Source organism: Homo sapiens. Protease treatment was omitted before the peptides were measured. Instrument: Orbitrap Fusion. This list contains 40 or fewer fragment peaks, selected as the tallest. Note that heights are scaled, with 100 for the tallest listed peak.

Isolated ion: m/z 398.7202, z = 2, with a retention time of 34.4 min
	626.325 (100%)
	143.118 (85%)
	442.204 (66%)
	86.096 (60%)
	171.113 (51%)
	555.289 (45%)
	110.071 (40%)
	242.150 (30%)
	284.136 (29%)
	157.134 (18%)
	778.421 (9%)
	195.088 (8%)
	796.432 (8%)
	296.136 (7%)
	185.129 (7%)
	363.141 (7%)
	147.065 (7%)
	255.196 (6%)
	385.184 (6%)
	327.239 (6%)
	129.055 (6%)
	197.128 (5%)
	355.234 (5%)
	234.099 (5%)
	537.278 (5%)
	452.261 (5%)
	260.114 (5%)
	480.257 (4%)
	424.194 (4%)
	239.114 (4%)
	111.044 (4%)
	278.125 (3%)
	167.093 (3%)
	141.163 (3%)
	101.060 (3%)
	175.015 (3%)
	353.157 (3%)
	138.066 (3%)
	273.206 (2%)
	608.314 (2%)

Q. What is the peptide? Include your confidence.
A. GLAIGTHGA
Certainty: 0.99

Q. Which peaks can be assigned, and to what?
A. 86.096 = Imm-L/I, 110.071 = Imm-H, 143.118 = a2, 157.134 = int LA-28, 167.093 = int HG-28, 171.113 = b2, 185.129 = int LA, 195.088 = int HG, 239.114 = int TH, 242.150 = b3, 278.125 = int GTH-18, 284.136 = y3, 296.136 = int GTH, 327.239 = a4, 353.157 = int GTHG, 355.234 = b4, 385.184 = y4, 424.194 = y5-18, 442.204 = y5, 537.278 = y6-18, 555.289 = y6, 608.314 = y7-18, 626.325 = y7, 796.432 = p

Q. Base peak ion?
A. mz=626.325; ion=y7; description=the last 7 residues (AIGTHGA), charge 1+

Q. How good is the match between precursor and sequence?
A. The expected m/z is 398.7192, making the error +2.4 ppm.